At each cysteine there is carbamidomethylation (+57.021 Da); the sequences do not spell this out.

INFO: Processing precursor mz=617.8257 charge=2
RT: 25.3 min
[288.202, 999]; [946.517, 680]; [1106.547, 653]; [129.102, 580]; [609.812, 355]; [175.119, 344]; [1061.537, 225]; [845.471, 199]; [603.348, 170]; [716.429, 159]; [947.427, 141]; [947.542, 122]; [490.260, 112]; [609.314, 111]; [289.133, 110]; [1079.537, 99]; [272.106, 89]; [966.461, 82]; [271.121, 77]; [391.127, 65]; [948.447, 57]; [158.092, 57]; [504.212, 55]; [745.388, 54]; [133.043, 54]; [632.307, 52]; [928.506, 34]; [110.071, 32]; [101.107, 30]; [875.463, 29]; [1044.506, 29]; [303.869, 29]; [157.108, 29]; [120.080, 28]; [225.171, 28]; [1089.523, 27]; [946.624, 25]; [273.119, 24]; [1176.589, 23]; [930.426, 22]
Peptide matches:
1. KCTELISDIR 0.99
Modified residues: only the fixed ones
Theoretical neutral mass: 1233.6387 Da
Mass error: -1.5 ppm
Matched intensity: 69%
Bonds covered: 8 of 9
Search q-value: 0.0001
From protein: Nebulette (NEBL, O76041)
Position in protein: 44-53
Precursor neutral mass: 1233.637 Da
What each peak is: 175.119 y1 | 288.202 y2 | 490.260 y4 | 603.348 y5 | 716.429 y6 | 845.471 y7 | 946.517 y8 | 1106.547 y9 | 289.133 b2 | 632.307 b5 | 745.388 b6 | 157.108 y1-H2O | 158.092 y1-NH3 | 928.506 y8-H2O | 1089.523 y9-NH3 | 271.121 b2-H2O | 272.106 b2-NH3 | 930.426 b8-NH3 | 101.107 a1 | 609.314 parent-NH3++ | 391.127 internal-CTE | 504.212 internal-CTEL | 133.043 Imm-C(cam)

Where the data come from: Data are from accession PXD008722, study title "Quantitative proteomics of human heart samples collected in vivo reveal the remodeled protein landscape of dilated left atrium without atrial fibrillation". The specimen is from Homo sapiens. Conditions of this sample: material: right atrium biopsy; clinical group: mitral valve regurgitation; fraction: 12. Enzymatic digestion was performed using trypsin. Spectra were recorded on Q Exactive using HCD fragmentation.